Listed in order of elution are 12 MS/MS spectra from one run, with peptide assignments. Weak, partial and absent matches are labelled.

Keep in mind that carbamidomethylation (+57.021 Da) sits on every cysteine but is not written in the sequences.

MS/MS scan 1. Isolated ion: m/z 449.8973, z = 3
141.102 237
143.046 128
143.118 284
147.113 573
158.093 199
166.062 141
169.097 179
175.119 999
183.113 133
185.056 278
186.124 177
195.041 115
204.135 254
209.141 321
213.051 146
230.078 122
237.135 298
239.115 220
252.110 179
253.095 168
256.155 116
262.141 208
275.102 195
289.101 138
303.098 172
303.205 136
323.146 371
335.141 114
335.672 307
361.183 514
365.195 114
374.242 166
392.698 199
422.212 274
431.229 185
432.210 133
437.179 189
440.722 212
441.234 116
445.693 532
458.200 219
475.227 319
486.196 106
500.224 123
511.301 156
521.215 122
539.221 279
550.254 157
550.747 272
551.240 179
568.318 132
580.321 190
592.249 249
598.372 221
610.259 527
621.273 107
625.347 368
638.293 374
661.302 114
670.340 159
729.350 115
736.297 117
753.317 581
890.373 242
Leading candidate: not identified
A peptide near this m/z would explain some peaks: DNQVHDYNGER, 3+, precursor 449.53. Ions: y1 175.119, b2 230.078, y3 361.183, y4 475.227, y5 638.293, y6 753.317, y7 890.373

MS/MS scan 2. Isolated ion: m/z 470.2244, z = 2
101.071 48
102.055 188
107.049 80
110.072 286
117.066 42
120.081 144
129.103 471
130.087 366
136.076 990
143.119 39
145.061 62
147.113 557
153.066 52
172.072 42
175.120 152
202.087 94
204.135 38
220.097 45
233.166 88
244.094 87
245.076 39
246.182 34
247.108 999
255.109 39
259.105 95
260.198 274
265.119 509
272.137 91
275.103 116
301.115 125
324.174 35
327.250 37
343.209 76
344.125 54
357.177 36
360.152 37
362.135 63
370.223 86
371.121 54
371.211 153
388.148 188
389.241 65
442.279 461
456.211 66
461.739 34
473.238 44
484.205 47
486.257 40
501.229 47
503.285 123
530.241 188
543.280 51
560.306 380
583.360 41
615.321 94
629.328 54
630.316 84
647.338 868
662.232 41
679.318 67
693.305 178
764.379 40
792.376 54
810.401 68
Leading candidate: EYSGNELK (prob. 99%)
PTMs: none | Calculated mass: 938.4345 Da | Error: -0.3 ppm
Fragment assignments:
- y1, 147.113
- y2, 260.198
- y3, 389.241
- y4, 503.285
- y5, 560.306
- y6, 647.338
- y6^2, 324.174
- y7, 810.401
- y1-18, 129.103
- y1-17, 130.087
- y4-17, 486.257
- y5-17, 543.280
- y6-18, 629.328
- y6-17, 630.316
- b2-18, 275.103
- b3-18, 362.135
- a1, 102.055
- a2, 265.119
- int(SG-28), 117.066
- int(SG), 145.061
- int(GN), 172.072
- int(NE), 244.094
- int(SGN), 259.105
- int(GNE), 301.115
- int(NEL), 357.177
- int(SGNE), 388.148
- imm(Y), 136.076

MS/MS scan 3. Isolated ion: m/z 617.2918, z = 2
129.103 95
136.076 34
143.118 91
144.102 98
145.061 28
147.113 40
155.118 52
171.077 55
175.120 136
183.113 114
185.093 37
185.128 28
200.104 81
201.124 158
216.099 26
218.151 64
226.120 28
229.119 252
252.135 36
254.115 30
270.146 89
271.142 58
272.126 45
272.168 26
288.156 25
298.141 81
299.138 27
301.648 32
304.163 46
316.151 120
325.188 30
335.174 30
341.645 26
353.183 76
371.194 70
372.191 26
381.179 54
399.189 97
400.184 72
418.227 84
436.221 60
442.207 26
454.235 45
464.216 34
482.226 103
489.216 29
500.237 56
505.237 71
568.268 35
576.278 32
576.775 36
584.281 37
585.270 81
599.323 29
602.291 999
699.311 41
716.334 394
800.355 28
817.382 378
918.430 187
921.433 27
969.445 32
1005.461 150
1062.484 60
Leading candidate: unknown

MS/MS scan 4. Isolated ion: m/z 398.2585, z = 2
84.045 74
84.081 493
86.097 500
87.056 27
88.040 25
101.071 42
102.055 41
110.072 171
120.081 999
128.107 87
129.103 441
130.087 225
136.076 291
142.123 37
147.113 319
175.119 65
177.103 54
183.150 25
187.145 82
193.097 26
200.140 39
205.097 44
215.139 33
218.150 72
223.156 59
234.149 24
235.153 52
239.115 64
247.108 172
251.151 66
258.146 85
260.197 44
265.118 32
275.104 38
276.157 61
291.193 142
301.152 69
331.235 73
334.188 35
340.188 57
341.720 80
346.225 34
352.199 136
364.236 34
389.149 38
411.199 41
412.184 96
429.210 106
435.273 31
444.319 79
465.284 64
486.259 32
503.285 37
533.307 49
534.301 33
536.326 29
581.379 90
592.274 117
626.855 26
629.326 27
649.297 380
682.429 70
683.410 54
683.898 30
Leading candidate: LTHILAK (prob. 90%)
PTMs: none | Calculated mass: 794.5014 Da | Error: +1.3 ppm
Fragment assignments:
- y1, 147.113
- y2, 218.150
- y3, 331.235
- y4, 444.319
- y5, 581.379
- y5^2, 291.193
- y6, 682.429
- y6^2, 341.720
- b2, 215.139
- b3, 352.199
- b4, 465.284
- y1-18, 129.103
- y1-17, 130.087
- y2-18, 200.140
- b3-18, 334.188
- a2, 187.145
- int(HIL), 364.236
- int(HILA), 435.273
- imm(K-17), 84.081
- imm(L/I), 86.097
- imm(H), 110.072

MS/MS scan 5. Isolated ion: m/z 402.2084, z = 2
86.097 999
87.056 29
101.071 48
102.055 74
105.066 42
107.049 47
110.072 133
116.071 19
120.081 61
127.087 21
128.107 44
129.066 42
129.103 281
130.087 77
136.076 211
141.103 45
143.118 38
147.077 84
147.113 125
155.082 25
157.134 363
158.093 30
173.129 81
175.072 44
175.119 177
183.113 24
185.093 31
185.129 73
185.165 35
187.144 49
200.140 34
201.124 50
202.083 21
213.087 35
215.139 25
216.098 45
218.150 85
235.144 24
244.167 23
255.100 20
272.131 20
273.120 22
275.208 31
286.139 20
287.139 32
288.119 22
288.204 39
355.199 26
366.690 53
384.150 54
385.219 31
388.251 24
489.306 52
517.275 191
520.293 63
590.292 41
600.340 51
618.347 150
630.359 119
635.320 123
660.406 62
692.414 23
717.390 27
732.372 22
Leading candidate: APDTMIR (prob. 75%)
Fragment assignments:
- y1, 175.119
- y2, 288.204
- y4, 520.293
- y5, 635.320
- y6, 732.372
- y6^2, 366.690
- y1-17, 158.093
- a2, 141.103
- imm(L/I), 86.097

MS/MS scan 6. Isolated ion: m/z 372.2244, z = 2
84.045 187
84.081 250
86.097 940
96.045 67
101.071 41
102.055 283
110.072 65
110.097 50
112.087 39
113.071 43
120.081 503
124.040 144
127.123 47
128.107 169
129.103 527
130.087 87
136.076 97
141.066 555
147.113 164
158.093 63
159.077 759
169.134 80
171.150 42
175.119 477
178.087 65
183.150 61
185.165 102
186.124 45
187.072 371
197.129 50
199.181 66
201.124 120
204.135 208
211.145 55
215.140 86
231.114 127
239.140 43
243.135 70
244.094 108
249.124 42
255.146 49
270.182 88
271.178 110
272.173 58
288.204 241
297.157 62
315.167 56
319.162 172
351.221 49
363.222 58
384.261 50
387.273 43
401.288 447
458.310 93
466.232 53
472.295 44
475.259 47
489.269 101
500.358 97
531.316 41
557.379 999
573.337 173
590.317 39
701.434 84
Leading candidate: GEGVLLR (prob. 80%)
Fragment assignments:
- y1, 175.119
- y2, 288.204
- y3, 401.288
- y4, 500.358
- y5, 557.379
- b2, 187.072
- b3, 244.094
- y1-17, 158.093
- y2-17, 271.178
- y3-17, 384.261
- a2, 159.077
- parent-18^2, 363.222
- int(GVL), 270.182
- imm(E-18), 84.045
- imm(L/I), 86.097
- imm(E), 102.055
- imm(R-17), 112.087

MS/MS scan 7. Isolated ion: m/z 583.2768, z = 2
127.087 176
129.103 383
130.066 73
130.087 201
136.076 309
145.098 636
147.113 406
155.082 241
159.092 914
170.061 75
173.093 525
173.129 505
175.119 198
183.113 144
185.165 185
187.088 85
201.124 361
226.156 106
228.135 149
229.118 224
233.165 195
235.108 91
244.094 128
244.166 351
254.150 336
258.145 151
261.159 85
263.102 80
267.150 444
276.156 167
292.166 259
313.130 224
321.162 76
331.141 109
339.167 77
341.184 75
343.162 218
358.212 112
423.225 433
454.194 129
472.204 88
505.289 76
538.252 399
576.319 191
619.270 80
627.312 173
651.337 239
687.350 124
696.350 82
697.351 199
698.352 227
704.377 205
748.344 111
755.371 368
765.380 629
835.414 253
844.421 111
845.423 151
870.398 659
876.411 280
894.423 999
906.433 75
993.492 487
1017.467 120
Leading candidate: GSWMQAFNPK (prob. 95%)
PTMs: none | Calculated mass: 1164.5386 Da | Error: +0.4 ppm
Fragment assignments:
- y1, 147.113
- y2, 244.166
- y3, 358.212
- y5, 576.319
- y6, 704.377
- y7, 835.414
- b3, 331.141
- y1-18, 129.103
- y1-17, 130.087
- y2-18, 226.156
- y3-17, 341.184
- y6-17, 687.350
- b3-18, 313.130
- imm(W), 159.092

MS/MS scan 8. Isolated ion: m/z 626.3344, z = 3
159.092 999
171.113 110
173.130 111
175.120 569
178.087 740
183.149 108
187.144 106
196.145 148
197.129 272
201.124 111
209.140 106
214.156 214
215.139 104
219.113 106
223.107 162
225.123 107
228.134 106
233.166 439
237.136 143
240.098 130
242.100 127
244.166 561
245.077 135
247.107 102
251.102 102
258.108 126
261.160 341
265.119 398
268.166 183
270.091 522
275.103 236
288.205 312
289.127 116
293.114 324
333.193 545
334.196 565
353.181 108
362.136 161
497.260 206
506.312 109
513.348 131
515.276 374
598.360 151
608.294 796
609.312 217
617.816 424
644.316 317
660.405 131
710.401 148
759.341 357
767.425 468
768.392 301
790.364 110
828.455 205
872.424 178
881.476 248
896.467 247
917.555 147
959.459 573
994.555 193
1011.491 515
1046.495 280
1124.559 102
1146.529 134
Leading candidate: unassigned

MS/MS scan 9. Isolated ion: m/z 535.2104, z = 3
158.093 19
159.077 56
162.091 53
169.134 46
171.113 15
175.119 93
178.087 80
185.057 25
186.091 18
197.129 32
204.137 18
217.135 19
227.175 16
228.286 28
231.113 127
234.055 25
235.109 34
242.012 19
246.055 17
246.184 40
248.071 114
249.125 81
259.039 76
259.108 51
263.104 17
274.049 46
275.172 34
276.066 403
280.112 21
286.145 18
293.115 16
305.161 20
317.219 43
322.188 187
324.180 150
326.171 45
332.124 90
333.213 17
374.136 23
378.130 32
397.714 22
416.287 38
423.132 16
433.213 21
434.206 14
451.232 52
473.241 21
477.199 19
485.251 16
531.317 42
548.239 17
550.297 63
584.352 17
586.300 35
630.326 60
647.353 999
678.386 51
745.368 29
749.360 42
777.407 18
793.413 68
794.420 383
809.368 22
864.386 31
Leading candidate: unidentified
A peptide near this m/z would explain some peaks: DCFPVEFR, 2+, precursor 535.24. Ions: y1 175.119, b2 276.066, y2 322.188, b3 423.132, y3 451.232, y4 550.297, y5 647.353, y6 794.420

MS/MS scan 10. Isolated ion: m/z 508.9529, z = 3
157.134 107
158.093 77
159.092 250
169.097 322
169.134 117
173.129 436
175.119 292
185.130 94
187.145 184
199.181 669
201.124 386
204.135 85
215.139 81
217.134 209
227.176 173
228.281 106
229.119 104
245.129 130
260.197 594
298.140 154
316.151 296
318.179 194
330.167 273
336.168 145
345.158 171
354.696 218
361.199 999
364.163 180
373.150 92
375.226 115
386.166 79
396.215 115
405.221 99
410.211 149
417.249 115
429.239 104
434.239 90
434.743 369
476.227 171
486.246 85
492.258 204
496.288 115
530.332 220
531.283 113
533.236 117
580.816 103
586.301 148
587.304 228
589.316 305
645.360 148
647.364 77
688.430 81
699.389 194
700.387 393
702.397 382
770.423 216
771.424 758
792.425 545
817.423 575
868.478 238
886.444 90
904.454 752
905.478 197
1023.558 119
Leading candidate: none found

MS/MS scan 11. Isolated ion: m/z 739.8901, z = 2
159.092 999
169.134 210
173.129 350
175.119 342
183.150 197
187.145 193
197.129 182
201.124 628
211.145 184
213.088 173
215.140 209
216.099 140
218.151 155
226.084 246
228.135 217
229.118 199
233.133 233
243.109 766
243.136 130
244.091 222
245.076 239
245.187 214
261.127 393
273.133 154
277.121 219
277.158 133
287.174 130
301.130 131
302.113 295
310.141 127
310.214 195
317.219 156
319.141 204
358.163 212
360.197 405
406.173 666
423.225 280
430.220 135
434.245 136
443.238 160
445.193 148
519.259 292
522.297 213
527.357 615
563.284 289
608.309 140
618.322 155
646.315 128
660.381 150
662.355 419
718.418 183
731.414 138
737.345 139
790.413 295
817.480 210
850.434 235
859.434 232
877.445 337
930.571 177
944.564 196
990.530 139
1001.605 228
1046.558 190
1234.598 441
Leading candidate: TGKFEVQSIEDLL (prob. 95%)
PTMs: none | Calculated mass: 1477.7664 Da | Error: -0.5 ppm
Fragment assignments:
- y2, 245.187
- b3, 287.174
- b4, 434.245
- b5, 563.284
- b6, 662.355
- b7, 790.413
- b8, 877.445
- b9, 990.530
- b11, 1234.598
- b8-18, 859.434
- b8-18^2, 430.220

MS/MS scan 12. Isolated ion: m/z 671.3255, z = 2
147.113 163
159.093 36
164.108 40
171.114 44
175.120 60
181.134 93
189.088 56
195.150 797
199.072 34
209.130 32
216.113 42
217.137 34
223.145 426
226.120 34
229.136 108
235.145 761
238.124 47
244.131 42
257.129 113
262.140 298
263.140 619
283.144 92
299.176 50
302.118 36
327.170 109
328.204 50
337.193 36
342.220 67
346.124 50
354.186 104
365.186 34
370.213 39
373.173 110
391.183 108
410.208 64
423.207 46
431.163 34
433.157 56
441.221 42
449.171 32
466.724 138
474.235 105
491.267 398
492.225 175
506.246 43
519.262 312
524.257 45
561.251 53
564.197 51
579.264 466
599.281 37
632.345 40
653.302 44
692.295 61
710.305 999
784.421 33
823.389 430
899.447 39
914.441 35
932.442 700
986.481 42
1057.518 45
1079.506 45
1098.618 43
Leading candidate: no reliable match

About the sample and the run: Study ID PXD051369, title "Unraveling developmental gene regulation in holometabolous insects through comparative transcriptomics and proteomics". Source species: Bombyx mori. Sample details: material: whole animal; time: pupa, day 3 post-pupation; stage: pupa. Protein cleavage by trypsin. Instrument: Orbitrap Exploris 480, HCD.